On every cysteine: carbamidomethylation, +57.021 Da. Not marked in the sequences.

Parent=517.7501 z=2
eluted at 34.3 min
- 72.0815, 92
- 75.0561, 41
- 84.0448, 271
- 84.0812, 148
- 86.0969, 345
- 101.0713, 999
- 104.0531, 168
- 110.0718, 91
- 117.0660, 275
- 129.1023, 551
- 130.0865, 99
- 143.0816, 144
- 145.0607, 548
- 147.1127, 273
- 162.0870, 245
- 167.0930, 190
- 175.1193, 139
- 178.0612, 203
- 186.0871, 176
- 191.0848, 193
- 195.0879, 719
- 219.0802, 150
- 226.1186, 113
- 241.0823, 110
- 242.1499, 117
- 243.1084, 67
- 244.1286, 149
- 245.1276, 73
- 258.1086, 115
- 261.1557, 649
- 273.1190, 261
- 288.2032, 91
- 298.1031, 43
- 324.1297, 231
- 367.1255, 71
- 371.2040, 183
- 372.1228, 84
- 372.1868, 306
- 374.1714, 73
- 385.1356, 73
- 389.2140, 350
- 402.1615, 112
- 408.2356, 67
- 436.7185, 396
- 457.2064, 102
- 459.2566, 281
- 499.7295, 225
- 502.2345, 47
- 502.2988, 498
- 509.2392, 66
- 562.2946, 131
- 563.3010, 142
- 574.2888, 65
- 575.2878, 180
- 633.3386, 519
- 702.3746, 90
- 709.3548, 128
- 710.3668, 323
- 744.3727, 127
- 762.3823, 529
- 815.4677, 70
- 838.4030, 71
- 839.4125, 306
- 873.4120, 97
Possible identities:
#1 SGQEMLQNK (near certain, 99%)
PTMs: none
Precursor mass error: -0.6 ppm
Share of listed intensity explained: 63%
Bond coverage: 7 of 8
Organism: Pseudomonas aeruginosa
Order not fixed by the main ion series: S1-G2
Ions assigned: 147.1127 -> y1, 261.1557 -> y2, 389.2140 -> y3, 502.2988 -> y4, 633.3386 -> y5, 762.3823 -> y6, 145.0607 -> b2, 273.1190 -> b3, 402.1615 -> b4, 129.1023 -> y1-H2O, 130.0865 -> y1-NH3, 244.1286 -> y2-NH3, 371.2040 -> y3-H2O, 372.1868 -> y3-NH3, 744.3727 -> y6-H2O, 873.4120 -> y7-NH3, 436.7185 -> y7-H2O^2, 385.1356 -> b4-NH3, 117.0660 -> a2, 245.1276 -> a3, 509.2392 -> precursor-NH3^2, 186.0871 -> int(GQ), 242.1499 -> int(LQ), 243.1084 -> int(QN), 258.1086 -> int(QE), 374.1714 -> int(EML), 502.2345 -> int(QEML), 84.0448 -> E-H2O immonium, 84.0812 -> K-NH3 immonium, 86.0969 -> L/I immonium, 101.0713 -> Q immonium, 104.0531 -> M immonium

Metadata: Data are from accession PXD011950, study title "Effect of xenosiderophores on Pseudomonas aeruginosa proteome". Sample: Pseudomonas aeruginosa PAO1. Conditions of this sample: strain: PAO1; material: cell lysate; medium: iron-starvation medium. The protease used was trypsin. MS used: Q Exactive.